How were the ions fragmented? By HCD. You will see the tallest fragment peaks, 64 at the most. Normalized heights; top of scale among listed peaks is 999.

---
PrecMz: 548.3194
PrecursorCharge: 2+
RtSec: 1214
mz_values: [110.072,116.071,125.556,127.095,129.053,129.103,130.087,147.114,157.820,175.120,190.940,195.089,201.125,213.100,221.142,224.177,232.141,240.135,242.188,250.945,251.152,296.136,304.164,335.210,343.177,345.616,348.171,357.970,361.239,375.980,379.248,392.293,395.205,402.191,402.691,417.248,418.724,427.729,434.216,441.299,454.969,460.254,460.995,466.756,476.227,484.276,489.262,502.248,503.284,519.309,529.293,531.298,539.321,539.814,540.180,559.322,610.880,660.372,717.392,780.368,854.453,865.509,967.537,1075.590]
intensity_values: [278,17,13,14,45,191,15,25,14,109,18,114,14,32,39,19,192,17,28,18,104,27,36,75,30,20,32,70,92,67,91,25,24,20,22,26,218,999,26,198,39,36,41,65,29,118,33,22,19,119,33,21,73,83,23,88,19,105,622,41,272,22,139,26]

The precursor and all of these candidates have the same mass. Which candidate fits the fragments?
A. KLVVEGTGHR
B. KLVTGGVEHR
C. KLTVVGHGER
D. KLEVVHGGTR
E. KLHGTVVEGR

E, that is, KLHGTVVEGR.

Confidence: 99%
Marked peaks: 175.12 y(1), 232.14 y(2), 460.25 y(4), 559.32 y(5), 660.37 y(6), 717.39 y(7), 854.45 y(8), 427.73 y(8)++, 967.54 y(9), 484.28 y(9)++, 242.19 b(2), 379.25 b(3), 343.18 y(3)-H2O, 418.72 y(8)-H2O++, 224.18 b(2)-H2O, 361.24 b(3)-H2O, 519.31 b(5)-H2O, 539.32 prec-H2O++, 539.81 prec-NH3++, 195.09 internal HG, 201.13 internal TV, 251.15 internal LH, 296.14 internal HGT, 395.21 internal HGTV, 110.07 imm. H